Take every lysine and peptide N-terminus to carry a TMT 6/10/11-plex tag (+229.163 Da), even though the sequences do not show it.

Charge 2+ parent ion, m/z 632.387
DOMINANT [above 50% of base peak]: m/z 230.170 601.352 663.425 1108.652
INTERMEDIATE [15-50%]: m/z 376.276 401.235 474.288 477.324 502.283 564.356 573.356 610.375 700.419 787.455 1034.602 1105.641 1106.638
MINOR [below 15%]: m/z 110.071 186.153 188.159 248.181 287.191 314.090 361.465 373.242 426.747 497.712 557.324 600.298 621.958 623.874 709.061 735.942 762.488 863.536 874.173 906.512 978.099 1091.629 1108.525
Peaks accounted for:
376.276 y1
477.324 y2
564.356 y3
663.425 y4
762.488 y5
863.536 y6
287.191 b1
401.235 b2
502.283 b3
601.352 b4
700.419 b5
787.455 b6
373.242 a2
474.288 a3
573.356 a4
623.874 precursor-17^2
230.170 tag ion
Possible peptides:
1) GNTVVSTK, probability 99%
Modifications: only the fixed ones | Molecular formula: C49[13C]8H100N12[15N]2O17 | Calculated mass: 1262.7600 Da | Bonds covered: 7 of 7 | Protein match: PAK1 interacting protein 1 (PAK1IP1, A0A8C0ND18) | Location: 391-398

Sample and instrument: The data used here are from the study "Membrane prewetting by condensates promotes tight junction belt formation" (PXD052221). Source organism: Canis lupus familiaris. Proteins were cut into peptides with trypsin. Data were collected on Orbitrap Fusion Lumos.